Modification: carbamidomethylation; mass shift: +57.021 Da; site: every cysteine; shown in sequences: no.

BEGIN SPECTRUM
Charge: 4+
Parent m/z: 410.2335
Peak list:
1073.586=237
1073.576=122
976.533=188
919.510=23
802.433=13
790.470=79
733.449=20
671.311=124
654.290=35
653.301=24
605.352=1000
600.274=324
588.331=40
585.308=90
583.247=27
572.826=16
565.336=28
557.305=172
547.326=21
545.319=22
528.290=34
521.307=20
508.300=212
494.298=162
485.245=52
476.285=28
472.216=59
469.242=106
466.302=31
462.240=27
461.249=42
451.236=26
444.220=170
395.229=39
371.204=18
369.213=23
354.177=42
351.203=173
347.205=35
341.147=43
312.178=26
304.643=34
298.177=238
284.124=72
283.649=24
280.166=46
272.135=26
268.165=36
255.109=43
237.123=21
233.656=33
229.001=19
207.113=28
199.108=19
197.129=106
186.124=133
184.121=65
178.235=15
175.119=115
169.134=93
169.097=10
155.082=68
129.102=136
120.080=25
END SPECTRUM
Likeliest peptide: PVTPVAPGEGKPPVHR
Probability: 99%
Alternative assignments: nothing close
Mods: none
Formula: C74H120N22O20
Monoisotopic mass: 1636.9049 Da
Precursor error: -0.0 ppm
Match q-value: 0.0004
Organism: Trichoplusia ni
Order not shown by the fragments: P1-V2, P13-V14
Annotation: 605.352 = y5, 298.177 = b3, 1073.586 = y10, 508.300 = y4, 976.533 = y9, 557.305 = b12-NH3++, 494.298 = b5, 186.124 = GK internal, 175.119 = y1, 197.129 = b2, 469.242 = PGEGK internal, 169.134 = a2, 790.470 = y7, 284.124 = PGE internal, 155.082 = PG internal, 280.166 = b3-H2O, 341.147 = PGEG internal, 588.331 = y5-NH3, 395.229 = b4, 268.165 = PVA internal, 528.290 = y10-H2O++, 466.302 = a5, 476.285 = b5-H2O, 565.336 = b6, 312.178 = y2, 919.510 = y8, 369.213 = TPVA internal, 547.326 = b6-H2O, 733.449 = y6, 199.108 = TP internal, 169.097 = AP internal

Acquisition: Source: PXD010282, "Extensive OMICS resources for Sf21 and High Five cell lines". The study covers Spodoptera frugiperda and Trichoplusia ni. Sample conditions: strain: High Five; material: cells; extract: tryptic peptides, high pH reversed-phase prefractionated; method: MaxQuant Andromeda peak list, HCD FTMS. Cleaved with trypsin. Fragment peaks have been charge-reduced to 1+ wherever their charge could be determined.